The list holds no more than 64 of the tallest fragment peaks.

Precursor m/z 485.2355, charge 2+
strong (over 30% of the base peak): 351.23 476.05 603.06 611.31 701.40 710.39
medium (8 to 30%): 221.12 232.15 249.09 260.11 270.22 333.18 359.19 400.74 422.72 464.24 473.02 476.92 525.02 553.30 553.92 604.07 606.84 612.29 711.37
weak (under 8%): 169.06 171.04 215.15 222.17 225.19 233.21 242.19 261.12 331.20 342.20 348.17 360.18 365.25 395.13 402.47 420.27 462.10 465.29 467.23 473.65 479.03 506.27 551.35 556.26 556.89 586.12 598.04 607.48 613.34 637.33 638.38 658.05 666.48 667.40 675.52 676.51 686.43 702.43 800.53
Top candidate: C(+57.02)VVFMGTR
ID confidence: 95%
Modified residues: carbamidomethylation on C1; Elemental formula: C41H68N12O11S2; Monoisotopic mass: 968.4572 Da; Mass error: -0.8 ppm; Bonds covered: 4 of 7; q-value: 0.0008; Observed mass: 968.456 Da; Order not shown by the fragments: C1-V2, G6-R8
Peak identities: 333.18 y3, 464.24 y4, 611.31 y5, 710.39 y6, 260.11 b2, 359.19 b3, 506.27 b4, 637.33 b5, 242.19 b2-H2O, 232.15 a2, 331.20 a3, 476.05 p-H2O++, 360.18 b3 isotope, 465.29 y4 isotope, 612.29 y5 isotope, 638.38 b5 isotope, 711.37 y6 isotope

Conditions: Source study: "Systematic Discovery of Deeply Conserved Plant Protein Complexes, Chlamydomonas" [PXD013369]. Sampled organism(s): Chlamydomonas reinhardtii. Experimental condition: run type: fraction series; strain: UTEX 2337 (cell wall-less); material: whole cells; extract: nuclear extract (CelLytic PN kit); method: size exclusion fractionation (BioSep-SEC-s4000), Orbitrap Fusion; fraction: 27. Proteins were proteolysed with trypsin. MS2 resolution: low (0.5 m/z tolerance).